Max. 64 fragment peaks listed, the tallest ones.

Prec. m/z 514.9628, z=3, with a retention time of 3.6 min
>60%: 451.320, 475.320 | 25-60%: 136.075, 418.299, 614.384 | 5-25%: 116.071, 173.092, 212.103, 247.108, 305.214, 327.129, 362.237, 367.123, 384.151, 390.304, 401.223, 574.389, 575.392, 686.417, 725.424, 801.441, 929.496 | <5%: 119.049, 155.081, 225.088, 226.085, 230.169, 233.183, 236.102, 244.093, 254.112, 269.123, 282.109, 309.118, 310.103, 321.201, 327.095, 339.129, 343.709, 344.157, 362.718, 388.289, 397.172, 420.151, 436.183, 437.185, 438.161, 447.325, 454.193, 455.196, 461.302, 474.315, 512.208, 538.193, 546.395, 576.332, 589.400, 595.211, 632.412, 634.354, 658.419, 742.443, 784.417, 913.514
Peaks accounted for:
ion	m/z
y1+	451.320
y2+	614.384
y3+	742.443
b1+	418.299
b2+	475.320
b4+	686.417
b5+	801.441
b6+	929.496
b5-NH3+	784.417
a1+	390.304
a2+	447.325
a4+	658.419
internal GP	155.081
internal PN	212.103
internal DQ	244.093
internal GPN	269.123
internal PND	327.129
internal GPND	384.151
Imm-Y	136.075
cleaved tag	305.214
Possible peptides:
* (tmtpro)-LGPNDQYK(tmtpro), 99%
PTMs: a TMTpro tag on the N-terminus and a TMTpro tag on K8 | Elemental formula: C57[13C]14H113N13[15N]4O20 | Calculated mass: 1541.8699 Da | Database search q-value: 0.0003 | Measured neutral mass: 1541.867 Da | Residues whose order the peaks leave open: P3-N4

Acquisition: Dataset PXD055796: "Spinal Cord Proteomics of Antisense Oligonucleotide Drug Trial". organism=Homo sapiens. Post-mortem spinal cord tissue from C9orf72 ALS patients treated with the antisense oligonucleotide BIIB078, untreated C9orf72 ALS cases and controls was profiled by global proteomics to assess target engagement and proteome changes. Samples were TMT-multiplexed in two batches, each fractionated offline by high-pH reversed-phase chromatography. Sample details: run type: fraction series; material: spinal cord tissue; extract: high-pH reversed-phase peptide fraction; fraction: 87. Digestion: trypsin. Instrument: Orbitrap Astral; fragmentation: HCD.